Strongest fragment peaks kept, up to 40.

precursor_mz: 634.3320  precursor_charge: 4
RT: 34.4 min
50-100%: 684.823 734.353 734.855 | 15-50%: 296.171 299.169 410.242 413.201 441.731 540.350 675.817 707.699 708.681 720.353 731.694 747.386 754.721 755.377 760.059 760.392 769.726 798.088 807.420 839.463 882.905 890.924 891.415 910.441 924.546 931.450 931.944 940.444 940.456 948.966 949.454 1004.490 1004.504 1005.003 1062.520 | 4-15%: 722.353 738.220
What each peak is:
ion	m/z
b6	747.39
b7 +Y	910.44
b11++	684.82
b12++ +V	734.35
b15++ +PES	890.92
b16++ +V	940.46
b17++ +K	1004.50
b19+++ +NA	731.69
b11-H2O++	675.82
b16-H2O++	931.45
b16-NH3++	931.94
internal VPES	413.20
b12++ M+1	734.86
b17++ M+1	1005.00
ID: ALRNYEYYASHVPESVKNALIP [0.90]
Chemical formula: C116H176N30O34
Precursor error: +0.9 ppm
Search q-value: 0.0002
Protein's organism: Mus musculus
Measured neutral mass: 2533.299 Da
Order taken from the database: A1-E6, Y8-H11, P13-S15, N18-A19, L20-P22

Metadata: Species: Mus musculus. Experimental condition: material: kidney; extract: endogenous peptide extract. No enzymatic digestion preceded the measurement of these peptides. The data come from timsTOF HT.